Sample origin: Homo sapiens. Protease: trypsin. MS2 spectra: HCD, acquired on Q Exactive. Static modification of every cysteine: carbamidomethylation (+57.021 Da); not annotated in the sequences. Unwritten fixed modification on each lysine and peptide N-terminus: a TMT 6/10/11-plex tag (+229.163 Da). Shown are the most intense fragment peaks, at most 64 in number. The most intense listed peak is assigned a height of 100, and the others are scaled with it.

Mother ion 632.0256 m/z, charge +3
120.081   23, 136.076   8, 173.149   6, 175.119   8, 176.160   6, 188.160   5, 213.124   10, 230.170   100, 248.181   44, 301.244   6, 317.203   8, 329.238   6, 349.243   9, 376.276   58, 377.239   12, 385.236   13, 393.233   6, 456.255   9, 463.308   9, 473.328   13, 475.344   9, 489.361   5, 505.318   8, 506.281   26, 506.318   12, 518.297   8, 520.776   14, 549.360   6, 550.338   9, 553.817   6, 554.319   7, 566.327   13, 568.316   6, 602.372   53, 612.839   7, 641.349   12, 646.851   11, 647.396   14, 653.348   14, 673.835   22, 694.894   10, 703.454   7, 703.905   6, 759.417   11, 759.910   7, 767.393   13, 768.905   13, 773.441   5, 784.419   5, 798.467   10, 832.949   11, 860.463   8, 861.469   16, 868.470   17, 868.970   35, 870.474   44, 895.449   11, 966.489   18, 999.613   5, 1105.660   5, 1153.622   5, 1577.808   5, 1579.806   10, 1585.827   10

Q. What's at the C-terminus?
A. K = lysine.

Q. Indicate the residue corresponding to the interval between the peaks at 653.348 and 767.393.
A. Observed difference: 114.045. Matching residue: asparagine (N). Residue mass: 114.043.

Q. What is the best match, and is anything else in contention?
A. FEFNQALGRPEK (prob. 0.99)

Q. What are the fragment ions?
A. intact tag (230.170) | y1 (376.276) | y3 (602.372) | b2 (506.281) | imm. F (120.081) | b6 (966.489) | b3 (653.348) | b4 (767.393) | b1 (377.239) | b5 (895.449) | y11 2+ (759.417) | b9 2+ (646.851) | y5-NH3 (798.467) | y10 2+ (694.894) | a1 (349.243) | y2 (505.318) | y7 (999.613)

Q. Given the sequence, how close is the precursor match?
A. Since the calculated m/z is 632.0244, the error works out to +1.9 ppm.

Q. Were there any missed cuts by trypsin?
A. None.

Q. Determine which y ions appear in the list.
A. y1, y2, y3, y7, y10 and y11.